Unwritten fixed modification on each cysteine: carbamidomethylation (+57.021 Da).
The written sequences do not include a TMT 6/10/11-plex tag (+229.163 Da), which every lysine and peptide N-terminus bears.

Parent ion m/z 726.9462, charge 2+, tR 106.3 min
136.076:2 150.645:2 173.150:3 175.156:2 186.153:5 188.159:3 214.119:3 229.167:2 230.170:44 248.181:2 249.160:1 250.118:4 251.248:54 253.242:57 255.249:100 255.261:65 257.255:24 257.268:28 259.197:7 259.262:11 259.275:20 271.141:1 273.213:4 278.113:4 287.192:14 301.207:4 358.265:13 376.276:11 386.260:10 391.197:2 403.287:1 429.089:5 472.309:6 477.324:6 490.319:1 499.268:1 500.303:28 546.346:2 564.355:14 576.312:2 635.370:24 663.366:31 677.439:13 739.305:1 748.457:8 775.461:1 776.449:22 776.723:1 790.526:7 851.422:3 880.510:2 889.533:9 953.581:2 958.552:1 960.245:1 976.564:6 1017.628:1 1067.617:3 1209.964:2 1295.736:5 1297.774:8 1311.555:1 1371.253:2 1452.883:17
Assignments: y1 +K 376.276, y2 +T 477.324, y3 +S 564.355, y4 +I 677.439, y5 +I 790.526, y6 +Y 953.581, b1 +G 287.192, b2 +V 386.260, b3 +N 500.303, b4 +Y 663.366, b5 +I 776.449, b6 +I 889.533, b7 +S 976.564, y3-H2O 546.346, b7-H2O 958.552, a1 259.197, a2 358.265, a3 472.309, a4 635.370, a5 748.457, precursor 1452.883, internal NYI 391.197, immonium Y 136.076, whole tag 230.170
Proposed peptide: GVNYIISTK
Confidence: 0.99
Alternatives: nothing close
PTMs: only the fixed ones
Chemical formula: C61[13C]8H115N13[15N]2O18
Monoisotopic mass: 1451.8754 Da
Error: +1.7 ppm
Intensity explained: 40%
Bond coverage: 8 of 8
Order not fixed by the main ion series: none

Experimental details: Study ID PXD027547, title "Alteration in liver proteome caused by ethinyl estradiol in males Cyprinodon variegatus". Sample source (organism): Cyprinodon variegatus. The sample: run type: fraction series; material: liver; sex: male; TMT mix: 5 ethinyl estradiol 100 ng/L pools and 5 solvent control (DMSO) pools; time: 7 days exposure. The digest was prepared with trypsin. Recorded on LTQ Orbitrap Elite.